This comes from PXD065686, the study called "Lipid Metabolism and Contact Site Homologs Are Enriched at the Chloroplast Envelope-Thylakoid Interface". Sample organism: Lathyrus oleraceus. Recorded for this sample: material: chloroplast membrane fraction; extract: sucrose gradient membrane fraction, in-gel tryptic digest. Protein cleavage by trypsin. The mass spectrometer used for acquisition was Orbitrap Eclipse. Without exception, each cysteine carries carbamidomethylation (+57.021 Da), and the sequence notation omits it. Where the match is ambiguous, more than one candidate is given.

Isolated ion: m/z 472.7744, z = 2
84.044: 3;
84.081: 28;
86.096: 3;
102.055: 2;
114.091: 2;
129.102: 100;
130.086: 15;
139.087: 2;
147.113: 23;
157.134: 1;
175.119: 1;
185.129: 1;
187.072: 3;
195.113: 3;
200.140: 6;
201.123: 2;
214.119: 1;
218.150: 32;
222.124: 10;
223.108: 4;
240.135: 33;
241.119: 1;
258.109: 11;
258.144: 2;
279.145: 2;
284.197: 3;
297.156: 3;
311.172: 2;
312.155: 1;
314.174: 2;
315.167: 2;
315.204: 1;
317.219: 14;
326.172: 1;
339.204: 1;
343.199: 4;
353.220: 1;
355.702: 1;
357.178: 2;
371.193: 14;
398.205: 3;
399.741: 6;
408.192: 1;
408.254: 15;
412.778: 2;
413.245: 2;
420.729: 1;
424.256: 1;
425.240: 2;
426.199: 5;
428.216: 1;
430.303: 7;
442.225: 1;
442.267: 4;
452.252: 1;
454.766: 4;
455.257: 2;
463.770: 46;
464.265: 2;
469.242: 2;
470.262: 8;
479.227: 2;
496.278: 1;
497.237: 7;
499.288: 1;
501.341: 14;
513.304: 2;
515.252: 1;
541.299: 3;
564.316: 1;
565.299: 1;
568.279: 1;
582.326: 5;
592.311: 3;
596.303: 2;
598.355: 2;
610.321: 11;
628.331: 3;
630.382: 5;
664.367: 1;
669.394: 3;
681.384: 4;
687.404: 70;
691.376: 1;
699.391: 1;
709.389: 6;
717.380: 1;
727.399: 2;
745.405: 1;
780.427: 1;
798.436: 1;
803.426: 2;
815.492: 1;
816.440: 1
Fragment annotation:
  147.113 y1
  218.150 y2
  317.219 y3
  430.303 y4
  501.341 y5
  630.382 y6
  687.404 y7
  815.492 y8
  408.254 y8^2
  258.144 b2
  315.167 b3
  515.252 b5
  628.331 b6
  727.399 b7
  798.436 b8
  129.102 y1-H2O
  130.086 y1-NH3
  200.140 y2-H2O
  201.123 y2-NH3
  669.394 y7-H2O
  399.741 y8-NH3^2
  240.135 b2-H2O
  241.119 b2-NH3
  297.156 b3-H2O
  426.199 b4-H2O
  497.237 b5-H2O
  610.321 b6-H2O
  709.389 b7-H2O
  780.427 b8-H2O
  102.055 a1
  463.770 parent-H2O^2
  464.265 parent-NH3^2
  157.134 int. AL-CO
  185.129 int. AL
  187.072 int. GE
  258.109 int. GEA
  284.197 int. ALV
  314.174 int. EAL
  371.193 int. GEAL
  84.044 immonium E-H2O
  84.081 immonium K-NH3
  86.096 immonium L/I
Match: EKGEALVAK, 99%
PTMs: none
Theoretical neutral mass: 943.5338 Da
Precursor error: +0.4 ppm
Explained intensity: 82%
Source protein: Saccharopine dehydrogenase NADP binding domain-containing protein (KIW84_074118, A0A9D4VRV3)
Residues: 68-76
Stretches of unproven order: none